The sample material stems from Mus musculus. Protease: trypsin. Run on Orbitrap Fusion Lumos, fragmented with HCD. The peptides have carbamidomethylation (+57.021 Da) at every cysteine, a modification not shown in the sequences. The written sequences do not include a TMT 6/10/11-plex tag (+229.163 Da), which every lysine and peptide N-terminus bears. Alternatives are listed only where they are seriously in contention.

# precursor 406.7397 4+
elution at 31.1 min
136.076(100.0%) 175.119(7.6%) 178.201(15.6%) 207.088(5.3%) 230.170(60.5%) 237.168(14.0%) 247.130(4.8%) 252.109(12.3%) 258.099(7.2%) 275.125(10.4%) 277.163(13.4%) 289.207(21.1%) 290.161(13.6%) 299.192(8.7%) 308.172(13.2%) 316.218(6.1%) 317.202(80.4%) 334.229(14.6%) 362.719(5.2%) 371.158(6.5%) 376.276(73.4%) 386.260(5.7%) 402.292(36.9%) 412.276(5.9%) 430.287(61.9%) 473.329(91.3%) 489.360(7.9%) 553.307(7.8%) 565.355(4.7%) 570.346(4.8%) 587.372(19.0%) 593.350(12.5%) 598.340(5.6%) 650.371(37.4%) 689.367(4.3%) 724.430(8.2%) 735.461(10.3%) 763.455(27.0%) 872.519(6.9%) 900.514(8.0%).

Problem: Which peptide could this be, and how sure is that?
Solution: SIYGLHHNPK (99%)

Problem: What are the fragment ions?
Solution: 136.076 (immonium Y), 230.170 (tag ion), 237.168 (y2++), 247.130 (internal HH-CO), 252.109 (internal HN), 275.125 (internal HH), 289.207 (a1), 308.172 (internal GLH), 317.202 (b1), 362.719 (y4++), 376.276 (y1), 402.292 (a2), 412.276 (b2-H2O), 430.287 (b2), 473.329 (y2), 565.355 (a3), 570.346 (y3-NH3), 587.372 (y3), 593.350 (b3), 650.371 (b4), 724.430 (y4), 735.461 (a5), 763.455 (b5), 872.519 (a6), 900.514 (b6)

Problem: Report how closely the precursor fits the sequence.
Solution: m/z (calc) = 406.7397; error = -0.1 ppm.

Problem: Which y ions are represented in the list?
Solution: y1, y2, y3 and y4.